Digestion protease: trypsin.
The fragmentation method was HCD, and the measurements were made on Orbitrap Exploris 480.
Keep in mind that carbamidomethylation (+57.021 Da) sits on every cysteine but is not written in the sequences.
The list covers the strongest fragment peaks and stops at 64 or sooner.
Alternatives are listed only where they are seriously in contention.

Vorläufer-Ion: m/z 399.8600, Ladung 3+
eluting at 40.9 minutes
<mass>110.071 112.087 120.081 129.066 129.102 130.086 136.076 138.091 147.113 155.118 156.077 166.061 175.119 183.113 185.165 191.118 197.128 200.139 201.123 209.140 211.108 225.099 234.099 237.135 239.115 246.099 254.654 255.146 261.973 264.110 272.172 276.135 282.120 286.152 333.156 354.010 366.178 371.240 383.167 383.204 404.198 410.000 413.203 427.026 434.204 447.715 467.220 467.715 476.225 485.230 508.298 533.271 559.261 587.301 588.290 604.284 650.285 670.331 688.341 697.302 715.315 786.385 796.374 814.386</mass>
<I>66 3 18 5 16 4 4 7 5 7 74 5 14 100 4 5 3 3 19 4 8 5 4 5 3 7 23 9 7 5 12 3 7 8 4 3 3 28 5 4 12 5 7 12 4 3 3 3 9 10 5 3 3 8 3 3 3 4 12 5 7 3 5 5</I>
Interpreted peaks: 156.077 y1, 255.146 y2, 383.204 y3, 688.341 y6, 413.203 y7^2+, 485.230 y9^2+, 237.135 y2-H2O, 366.178 y3-NH3, 670.331 y6-H2O, 404.198 y7-H2O^2+, 447.715 y8-H2O^2+, 476.225 y9-H2O^2+, 211.108 b2-H2O, 650.285 b7-H2O, 201.123 a2, 225.099 internal-SH, 239.115 internal-HT, 264.110 internal-GSH-H2O, 276.135 internal-FQ, 282.120 internal-GSH, 333.156 internal-GFQ, 383.167 internal-GSHT, 434.204 internal-TGFQ, 110.071 immonium H, 120.081 immonium F
Likeliest peptide: EVGSHTGFQVH
Est. probability: 99%
Elemental formula: C52H76N16O17; Mass error: +0.6 ppm; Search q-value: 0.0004; Neutral mass: 1196.558 Da; Specificity: one end was not made by the enzyme